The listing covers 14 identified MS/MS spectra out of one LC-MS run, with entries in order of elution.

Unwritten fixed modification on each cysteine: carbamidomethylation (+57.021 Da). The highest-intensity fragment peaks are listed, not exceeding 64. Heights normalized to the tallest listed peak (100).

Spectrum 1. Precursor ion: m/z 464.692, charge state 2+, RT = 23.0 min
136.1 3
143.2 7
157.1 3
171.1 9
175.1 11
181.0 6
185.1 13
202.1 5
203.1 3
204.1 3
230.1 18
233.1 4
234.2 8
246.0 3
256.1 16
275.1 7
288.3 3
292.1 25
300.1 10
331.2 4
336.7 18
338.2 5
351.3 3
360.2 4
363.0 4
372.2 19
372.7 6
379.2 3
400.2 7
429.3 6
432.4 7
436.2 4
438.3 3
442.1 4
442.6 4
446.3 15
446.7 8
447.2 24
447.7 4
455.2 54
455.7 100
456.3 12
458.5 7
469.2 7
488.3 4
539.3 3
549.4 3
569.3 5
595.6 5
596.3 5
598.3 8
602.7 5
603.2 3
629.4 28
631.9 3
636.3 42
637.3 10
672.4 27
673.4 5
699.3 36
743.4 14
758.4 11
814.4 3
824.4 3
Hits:
  NDTEMYR (0.99)
Mods: none | Elemental formula: C37H57N11O15S | Theoretical neutral mass: 927.3756 Da | Intensity explained: 29% | Bond coverage: 6 of 6 | Organism: Prymnesium parvum | Measured neutral mass: 927.369 Da
Peak assignments: 136.1 imm Y, 157.1 y1-H2O, 175.1 y1, 202.1 a2, 230.1 b2, 331.2 b3, 338.2 y2, 442.1 b4-H2O, 455.7 prec-H2O++, 469.2 y3, 598.3 y4, 699.3 y5, 814.4 y6

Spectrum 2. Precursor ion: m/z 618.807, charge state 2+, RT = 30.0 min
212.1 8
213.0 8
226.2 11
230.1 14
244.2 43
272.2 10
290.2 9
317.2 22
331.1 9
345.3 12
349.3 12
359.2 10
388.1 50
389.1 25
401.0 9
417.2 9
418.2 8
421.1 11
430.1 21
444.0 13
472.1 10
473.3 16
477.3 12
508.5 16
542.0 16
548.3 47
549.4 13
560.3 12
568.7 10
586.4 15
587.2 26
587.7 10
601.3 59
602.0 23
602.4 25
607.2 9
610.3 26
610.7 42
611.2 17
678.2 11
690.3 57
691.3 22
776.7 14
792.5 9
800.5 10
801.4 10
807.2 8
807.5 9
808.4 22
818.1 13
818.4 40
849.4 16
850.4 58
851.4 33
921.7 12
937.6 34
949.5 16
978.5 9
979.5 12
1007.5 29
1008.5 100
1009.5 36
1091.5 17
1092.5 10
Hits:
  TKAEEMSALEK (0.90)
Mods: none | Elemental formula: C51H89N13O20S | Theoretical neutral mass: 1235.6068 Da | Intensity explained: 16% | Bond coverage: 4 of 10 | Organism: Prymnesium parvum | Measured neutral mass: 1235.599 Da
Peak assignments: 212.1 b2-H2O, 230.1 b2, 430.1 b4, 610.7 prec-NH3++, 678.2 y6, 690.3 b6, 691.3 b6 isotope, 807.5 y7, 1007.5 y9

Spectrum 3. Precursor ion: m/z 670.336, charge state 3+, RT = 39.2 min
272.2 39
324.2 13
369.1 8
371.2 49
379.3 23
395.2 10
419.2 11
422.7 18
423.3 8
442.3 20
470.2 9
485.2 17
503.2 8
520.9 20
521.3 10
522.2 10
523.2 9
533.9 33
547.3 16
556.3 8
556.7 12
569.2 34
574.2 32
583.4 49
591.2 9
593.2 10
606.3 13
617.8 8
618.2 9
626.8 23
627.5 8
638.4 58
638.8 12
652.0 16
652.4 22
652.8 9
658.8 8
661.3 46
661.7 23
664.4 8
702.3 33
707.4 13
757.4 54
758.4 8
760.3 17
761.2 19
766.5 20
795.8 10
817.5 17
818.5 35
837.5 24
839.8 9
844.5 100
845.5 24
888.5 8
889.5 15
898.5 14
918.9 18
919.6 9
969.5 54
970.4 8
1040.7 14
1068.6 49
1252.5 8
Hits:
  ATASSAAAHSNPVSPLGASANK (0.90)
Mods: none | Elemental formula: C83H137N27O31 | Theoretical neutral mass: 2007.9974 Da | Intensity explained: 42% | Bond coverage: 9 of 21 | Organism: Prymnesium parvum | Measured neutral mass: 2007.986 Da
Peak assignments: 379.3 y8++, 419.2 y4, 422.7 y9++, 485.2 b11++, 520.9 y11++, 533.9 b12++, 547.3 y6, 583.4 b13++, 617.8 b14-H2O++, 626.8 b14++, 664.4 prec-H2O+++, 757.4 y8, 758.4 y8 isotope, 760.3 b17++, 761.2 y16++, 839.8 b19++ or y18++, 844.5 y9, 845.5 y9 isotope, 918.9 y20++, 969.5 b11 or y21++, 1040.7 y11, 1252.5 b14

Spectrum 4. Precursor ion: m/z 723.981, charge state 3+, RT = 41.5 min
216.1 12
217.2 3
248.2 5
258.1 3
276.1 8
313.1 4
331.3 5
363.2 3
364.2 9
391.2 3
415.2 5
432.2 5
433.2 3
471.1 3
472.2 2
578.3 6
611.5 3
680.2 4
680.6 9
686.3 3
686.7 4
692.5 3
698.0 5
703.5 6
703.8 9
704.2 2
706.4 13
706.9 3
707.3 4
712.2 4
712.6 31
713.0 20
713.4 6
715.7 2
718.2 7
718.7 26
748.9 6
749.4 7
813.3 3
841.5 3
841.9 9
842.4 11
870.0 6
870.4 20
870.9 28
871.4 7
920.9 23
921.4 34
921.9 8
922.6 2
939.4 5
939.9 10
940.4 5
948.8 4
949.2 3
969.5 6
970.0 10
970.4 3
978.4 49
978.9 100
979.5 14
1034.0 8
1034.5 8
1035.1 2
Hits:
  NTDTGGEQQAEYEEVKDEK (0.90)
Mods: none | Elemental formula: C88H136N24O40 | Theoretical neutral mass: 2168.9346 Da | Intensity explained: 26% | Bond coverage: 7 of 18 | Organism: Prymnesium parvum | Measured neutral mass: 2168.921 Da
Peak assignments: 216.1 b2, 258.1 y2-H2O, 276.1 y2, 313.1 b3-H2O, 331.3 b3, 391.2 y3, 415.2 b4-NH3, 432.2 b4, 471.1 b5-H2O, 712.6 b13++, 841.9 y14++, 870.0 y15++, 920.9 y16++, 978.4 y17++

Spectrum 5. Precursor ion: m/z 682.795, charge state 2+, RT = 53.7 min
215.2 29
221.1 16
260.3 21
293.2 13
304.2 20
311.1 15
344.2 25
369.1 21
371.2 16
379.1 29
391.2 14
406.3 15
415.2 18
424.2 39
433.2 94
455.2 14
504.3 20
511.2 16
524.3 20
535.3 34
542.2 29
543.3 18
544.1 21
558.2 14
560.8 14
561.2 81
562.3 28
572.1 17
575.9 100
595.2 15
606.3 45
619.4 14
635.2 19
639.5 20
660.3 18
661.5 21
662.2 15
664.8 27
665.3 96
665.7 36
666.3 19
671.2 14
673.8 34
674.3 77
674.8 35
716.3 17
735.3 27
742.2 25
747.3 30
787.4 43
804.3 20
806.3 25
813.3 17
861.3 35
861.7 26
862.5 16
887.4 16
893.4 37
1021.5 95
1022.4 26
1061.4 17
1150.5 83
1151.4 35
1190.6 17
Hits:
  TLECNWQEER (0.99)
Mods: only the fixed ones | Elemental formula: C56H85N17O21S | Theoretical neutral mass: 1363.5827 Da | Intensity explained: 45% | Bond coverage: 8 of 9 | Organism: Prymnesium parvum | Measured neutral mass: 1363.575 Da
Peak assignments: 215.2 b2, 304.2 y2, 344.2 b3, 415.2 y3-H2O, 433.2 y3, 504.3 b4, 511.2 y7++, 561.2 y4, 562.3 y4 isotope, 575.9 y8++, 674.3 prec-H2O++, 747.3 y5, 804.3 b6, 861.3 y6, 1021.5 y7, 1022.4 y7 isotope, 1061.4 b8, 1150.5 y8, 1151.4 y8 isotope, 1190.6 b9

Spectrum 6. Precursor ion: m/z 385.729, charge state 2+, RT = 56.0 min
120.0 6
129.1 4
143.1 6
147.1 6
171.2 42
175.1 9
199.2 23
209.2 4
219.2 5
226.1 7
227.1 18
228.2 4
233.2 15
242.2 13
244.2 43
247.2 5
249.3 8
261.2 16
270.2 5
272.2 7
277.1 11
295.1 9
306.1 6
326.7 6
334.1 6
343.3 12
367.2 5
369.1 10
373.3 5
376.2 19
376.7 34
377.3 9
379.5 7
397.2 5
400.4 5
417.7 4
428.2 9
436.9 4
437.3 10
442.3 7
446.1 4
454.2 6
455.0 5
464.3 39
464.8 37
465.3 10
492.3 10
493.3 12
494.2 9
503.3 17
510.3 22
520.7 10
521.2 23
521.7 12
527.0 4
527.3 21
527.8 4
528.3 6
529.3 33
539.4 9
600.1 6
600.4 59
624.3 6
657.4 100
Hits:
  LGAWVPK (0.99)
Mods: none | Elemental formula: C38H59N9O8 | Theoretical neutral mass: 769.4487 Da | Intensity explained: 45% | Bond coverage: 6 of 6 | Organism: Prymnesium parvum | Measured neutral mass: 769.443 Da
Peak assignments: 143.1 a2, 147.1 y1, 171.2 b2, 227.1 y2-NH3, 242.2 b3, 244.2 y2, 343.3 y3, 376.7 prec-H2O++, 428.2 b4, 527.3 b5, 529.3 y4, 600.4 y5, 624.3 b6, 657.4 y6

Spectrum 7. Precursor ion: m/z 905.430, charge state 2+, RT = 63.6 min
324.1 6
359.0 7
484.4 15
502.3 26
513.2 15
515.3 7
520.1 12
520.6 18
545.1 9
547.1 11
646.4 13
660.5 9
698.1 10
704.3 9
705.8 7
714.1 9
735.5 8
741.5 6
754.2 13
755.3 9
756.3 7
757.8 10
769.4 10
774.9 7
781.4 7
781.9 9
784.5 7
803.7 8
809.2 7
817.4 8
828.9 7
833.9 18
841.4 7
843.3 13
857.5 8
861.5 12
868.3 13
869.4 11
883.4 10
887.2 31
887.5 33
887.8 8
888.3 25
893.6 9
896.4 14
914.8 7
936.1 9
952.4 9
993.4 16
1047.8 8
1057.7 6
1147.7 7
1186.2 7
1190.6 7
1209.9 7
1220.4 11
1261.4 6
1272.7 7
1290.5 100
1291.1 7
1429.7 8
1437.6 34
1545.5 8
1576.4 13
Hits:
  (+42.01)-TTKFPSLGGSNASGNDSK (0.90)
Mods: acetylation on the N-terminus | Elemental formula: C75H120N22O30 | Theoretical neutral mass: 1808.8541 Da | Intensity explained: 31% | Bond coverage: 5 of 17 | Organism: Prymnesium parvum | Measured neutral mass: 1808.845 Da
Peak assignments: 502.3 b4-H2O, 520.1 y5 or b4, 704.3 b6, 817.4 b7, 833.9 y17++, 857.5 b8-NH3, 896.4 prec-H2O++, 993.4 y11, 1290.5 y14, 1437.6 y15

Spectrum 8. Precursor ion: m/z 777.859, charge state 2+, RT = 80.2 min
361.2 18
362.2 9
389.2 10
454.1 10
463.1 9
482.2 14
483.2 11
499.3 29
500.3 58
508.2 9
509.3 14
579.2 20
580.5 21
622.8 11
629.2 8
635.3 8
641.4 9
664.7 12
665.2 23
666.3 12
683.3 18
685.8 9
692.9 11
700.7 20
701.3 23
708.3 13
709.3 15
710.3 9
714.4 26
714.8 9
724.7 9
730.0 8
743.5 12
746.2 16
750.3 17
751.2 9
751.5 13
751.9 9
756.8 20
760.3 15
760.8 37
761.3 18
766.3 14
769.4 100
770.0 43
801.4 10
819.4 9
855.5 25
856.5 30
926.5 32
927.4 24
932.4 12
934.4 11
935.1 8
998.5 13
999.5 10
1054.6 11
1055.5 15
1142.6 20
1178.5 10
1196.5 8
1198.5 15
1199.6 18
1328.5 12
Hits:
  LNEGSGAAFEAFGER (0.99)
Mods: none | Elemental formula: C67H99N19O24 | Theoretical neutral mass: 1553.7110 Da | Intensity explained: 20% | Bond coverage: 9 of 14 | Organism: Prymnesium parvum | Measured neutral mass: 1553.703 Da
Peak assignments: 361.2 y3, 499.3 y9++, 508.2 y4, 579.2 y5, 629.2 b7, 683.3 b8-NH3, 708.3 y6, 855.5 y7, 926.5 y8, 927.4 y8 isotope, 1054.6 y10, 1198.5 y12

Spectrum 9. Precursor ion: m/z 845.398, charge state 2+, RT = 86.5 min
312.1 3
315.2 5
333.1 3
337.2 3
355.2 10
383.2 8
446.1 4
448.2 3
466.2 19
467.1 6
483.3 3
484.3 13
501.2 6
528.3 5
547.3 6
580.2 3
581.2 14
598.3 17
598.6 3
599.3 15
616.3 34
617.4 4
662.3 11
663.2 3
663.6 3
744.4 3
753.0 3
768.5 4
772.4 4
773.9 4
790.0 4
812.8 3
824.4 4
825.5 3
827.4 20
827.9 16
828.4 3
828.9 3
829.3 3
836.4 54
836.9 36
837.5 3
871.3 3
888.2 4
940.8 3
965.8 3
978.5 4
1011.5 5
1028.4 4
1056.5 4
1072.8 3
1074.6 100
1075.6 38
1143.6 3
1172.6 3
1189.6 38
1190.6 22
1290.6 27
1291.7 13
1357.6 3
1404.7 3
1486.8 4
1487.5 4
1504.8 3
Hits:
  QGTLTDPEWDTLEGK (0.99)
Mods: none | Elemental formula: C73H112N18O28 | Theoretical neutral mass: 1688.7893 Da | Intensity explained: 66% | Bond coverage: 8 of 14 | Organism: Prymnesium parvum | Measured neutral mass: 1688.781 Da
Peak assignments: 315.2 y3-H2O, 333.1 y3, 383.2 b4-NH3, 446.1 y4, 483.3 b5-H2O, 484.3 b5-NH3, 501.2 b5, 547.3 y5, 598.3 b6-H2O, 616.3 b6, 617.4 b6 isotope, 662.3 y6, 663.2 y6 isotope, 753.0 y13++, 824.4 b8-H2O, 836.4 prec-H2O++, 1011.5 b9-NH3, 1028.4 b9, 1056.5 y9-H2O, 1074.6 y9, 1075.6 y9 isotope, 1143.6 b10, 1172.6 y10-NH3, 1189.6 y10, 1190.6 y10 isotope, 1290.6 y11, 1291.7 y11 isotope, 1357.6 b12, 1504.8 y13

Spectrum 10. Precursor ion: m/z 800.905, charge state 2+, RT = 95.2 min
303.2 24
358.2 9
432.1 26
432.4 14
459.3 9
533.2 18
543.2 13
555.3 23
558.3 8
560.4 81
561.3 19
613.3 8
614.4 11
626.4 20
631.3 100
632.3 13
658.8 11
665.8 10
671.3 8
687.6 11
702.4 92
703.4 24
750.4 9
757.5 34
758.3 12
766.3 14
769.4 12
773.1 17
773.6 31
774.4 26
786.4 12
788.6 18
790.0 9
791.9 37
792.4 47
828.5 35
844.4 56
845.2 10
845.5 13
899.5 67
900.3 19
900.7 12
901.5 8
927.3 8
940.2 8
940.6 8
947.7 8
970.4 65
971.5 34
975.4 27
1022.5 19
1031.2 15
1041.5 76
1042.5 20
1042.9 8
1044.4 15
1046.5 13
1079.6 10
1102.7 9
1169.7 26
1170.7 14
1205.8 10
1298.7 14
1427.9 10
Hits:
  AIADLAAMAAAAQEQR (0.99)
Mods: none | Elemental formula: C66H113N21O23S | Theoretical neutral mass: 1599.8039 Da | Intensity explained: 66% | Bond coverage: 9 of 15 | Organism: Prymnesium parvum | Measured neutral mass: 1599.795 Da
Peak assignments: 303.2 y2, 555.3 b6, 560.4 y4, 561.3 y4 isotope, 613.3 y5-H2O, 614.4 y5-NH3, 626.4 b7, 631.3 y5, 632.3 y5 isotope, 702.4 y6, 703.4 y6 isotope, 757.5 b8, 773.6 y7, 791.9 prec-H2O++, 828.5 b9, 844.4 y8, 899.5 b10, 970.4 b11, 971.5 b11 isotope, 975.4 y9, 1041.5 b12, 1042.5 b12 isotope, 1046.5 y10, 1169.7 b13, 1170.7 b13 isotope, 1298.7 b14

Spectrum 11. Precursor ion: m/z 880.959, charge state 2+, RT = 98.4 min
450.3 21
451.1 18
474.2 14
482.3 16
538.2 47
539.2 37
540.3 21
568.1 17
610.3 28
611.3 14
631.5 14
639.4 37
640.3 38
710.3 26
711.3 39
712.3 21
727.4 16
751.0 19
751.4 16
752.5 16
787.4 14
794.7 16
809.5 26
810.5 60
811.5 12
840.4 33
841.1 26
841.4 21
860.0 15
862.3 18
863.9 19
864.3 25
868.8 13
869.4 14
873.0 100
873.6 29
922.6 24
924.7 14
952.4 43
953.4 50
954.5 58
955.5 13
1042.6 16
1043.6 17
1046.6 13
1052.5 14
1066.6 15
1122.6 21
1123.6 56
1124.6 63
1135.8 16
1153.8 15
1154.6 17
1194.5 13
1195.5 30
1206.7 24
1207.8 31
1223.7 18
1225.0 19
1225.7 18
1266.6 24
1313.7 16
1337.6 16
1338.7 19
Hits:
  AQILAAAGIIETASEM(+15.99)R (0.90)
Mods: oxidation on M16 | Elemental formula: C74H129N21O26S | Theoretical neutral mass: 1759.9138 Da | Intensity explained: 16% | Bond coverage: 5 of 16 | Organism: Prymnesium parvum | Measured neutral mass: 1759.903 Da
Peak assignments: 538.2 y4, 639.4 b7, 710.3 y6, 809.5 b9, 922.6 b10, 952.4 y8, 1122.6 y10, 1206.7 b13-NH3, 1223.7 b13

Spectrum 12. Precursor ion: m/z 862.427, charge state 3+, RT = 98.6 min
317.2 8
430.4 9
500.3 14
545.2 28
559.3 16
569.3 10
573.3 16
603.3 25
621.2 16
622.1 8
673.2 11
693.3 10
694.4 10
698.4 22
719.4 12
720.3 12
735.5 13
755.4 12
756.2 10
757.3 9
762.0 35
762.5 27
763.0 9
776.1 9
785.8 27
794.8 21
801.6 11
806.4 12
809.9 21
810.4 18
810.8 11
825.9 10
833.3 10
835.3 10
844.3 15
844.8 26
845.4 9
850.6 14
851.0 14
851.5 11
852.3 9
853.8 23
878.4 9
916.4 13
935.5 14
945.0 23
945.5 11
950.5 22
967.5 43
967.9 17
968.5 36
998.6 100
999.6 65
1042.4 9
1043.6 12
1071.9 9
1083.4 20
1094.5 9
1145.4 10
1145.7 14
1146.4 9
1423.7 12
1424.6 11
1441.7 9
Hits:
  NQSNTPILVDGSDVM(+15.99)PEVNEVLAK (0.90)
Mods: oxidation on M15 | Elemental formula: C109H181N29O41S | Theoretical neutral mass: 2584.2690 Da | Intensity explained: 32% | Bond coverage: 7 of 23 | Organism: Prymnesium parvum | Measured neutral mass: 2584.259 Da
Peak assignments: 430.4 y4, 545.2 b5, 559.3 y5, 573.3 y10++, 755.4 b7 or y7-NH3, 809.9 y15++, 950.5 b9-NH3, 967.5 b9, 998.6 y9, 999.6 y9 isotope, 1071.9 y20++, 1145.7 y10

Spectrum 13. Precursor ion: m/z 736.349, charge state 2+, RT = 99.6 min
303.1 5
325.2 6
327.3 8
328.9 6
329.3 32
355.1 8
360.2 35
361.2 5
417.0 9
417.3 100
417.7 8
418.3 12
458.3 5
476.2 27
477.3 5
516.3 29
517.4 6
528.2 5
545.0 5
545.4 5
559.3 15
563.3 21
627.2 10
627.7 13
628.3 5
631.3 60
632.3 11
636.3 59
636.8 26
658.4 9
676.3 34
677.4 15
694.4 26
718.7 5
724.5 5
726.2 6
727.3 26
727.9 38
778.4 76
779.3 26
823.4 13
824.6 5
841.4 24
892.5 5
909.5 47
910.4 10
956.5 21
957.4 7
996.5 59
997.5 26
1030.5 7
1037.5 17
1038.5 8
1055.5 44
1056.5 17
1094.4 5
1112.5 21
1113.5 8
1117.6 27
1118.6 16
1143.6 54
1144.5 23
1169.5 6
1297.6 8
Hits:
  SIQFSMFDVGGQR (0.99)
Mods: none | Elemental formula: C64H98N18O20S | Theoretical neutral mass: 1470.6925 Da | Intensity explained: 79% | Bond coverage: 11 of 12 | Organism: Prymnesium parvum | Measured neutral mass: 1470.683 Da
Peak assignments: 303.1 y2, 329.3 b3, 360.2 y3, 361.2 y3 isotope, 417.3 y4, 458.3 b4-H2O, 476.2 b4, 477.3 b4 isotope, 516.3 y5, 517.4 y5 isotope, 545.4 b5-H2O, 563.3 b5, 631.3 y6, 632.3 y6 isotope, 636.3 y11++, 676.3 b6-H2O, 694.4 b6, 727.3 prec-H2O++, 778.4 y7, 779.3 y7 isotope, 823.4 b7-H2O, 824.6 b7-H2O isotope, 841.4 b7, 892.5 y8-NH3, 909.5 y8, 910.4 y8 isotope, 956.5 b8, 957.4 b8 isotope, 996.5 y9, 997.5 y9 isotope, 1037.5 b9-H2O, 1055.5 b9, 1056.5 b9 isotope, 1094.4 b10-H2O, 1112.5 b10, 1113.5 b10 isotope, 1143.6 y10, 1144.5 y10 isotope, 1169.5 b11, 1297.6 b12

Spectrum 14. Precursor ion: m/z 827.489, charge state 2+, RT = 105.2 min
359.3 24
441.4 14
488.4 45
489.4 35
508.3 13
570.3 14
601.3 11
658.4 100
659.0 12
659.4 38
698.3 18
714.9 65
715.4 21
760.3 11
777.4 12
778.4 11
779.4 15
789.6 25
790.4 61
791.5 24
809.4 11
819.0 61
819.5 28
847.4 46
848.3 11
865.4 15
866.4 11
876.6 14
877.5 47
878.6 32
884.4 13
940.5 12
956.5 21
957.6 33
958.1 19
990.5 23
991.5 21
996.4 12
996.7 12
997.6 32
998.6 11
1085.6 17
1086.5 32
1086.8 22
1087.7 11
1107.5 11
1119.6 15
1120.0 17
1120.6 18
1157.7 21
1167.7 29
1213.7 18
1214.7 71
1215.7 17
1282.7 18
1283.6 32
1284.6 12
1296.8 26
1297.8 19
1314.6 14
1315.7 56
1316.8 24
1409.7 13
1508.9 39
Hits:
  ILITGAEQGLGLELVK (0.99)
Mods: none | Elemental formula: C75H132N18O23 | Theoretical neutral mass: 1652.9713 Da | Intensity explained: 27% | Bond coverage: 8 of 15 | Organism: Prymnesium parvum | Measured neutral mass: 1652.963 Da
Peak assignments: 359.3 y3, 441.4 b4, 488.4 y4, 601.3 y5, 658.4 y6, 698.3 b7, 809.4 b8-NH3, 819.0 prec-H2O++, 865.4 b9-H2O, 956.5 y9, 996.7 b10, 1085.6 y10, 1213.7 y12, 1296.8 y13-H2O, 1297.8 y13-H2O isotope, 1314.6 y13, 1409.7 y14-H2O

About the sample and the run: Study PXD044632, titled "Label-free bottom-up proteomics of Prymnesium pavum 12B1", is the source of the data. organism=Prymnesium parvum. Sample details: strain: 12B1; material: lyophilized cell pellet; extract: tryptic peptides (urea/SDS lysate). For digestion, trypsin was used. Measured on Orbitrap Fusion (CID). Fragment masses are of low resolution, good to about 0.5 m/z.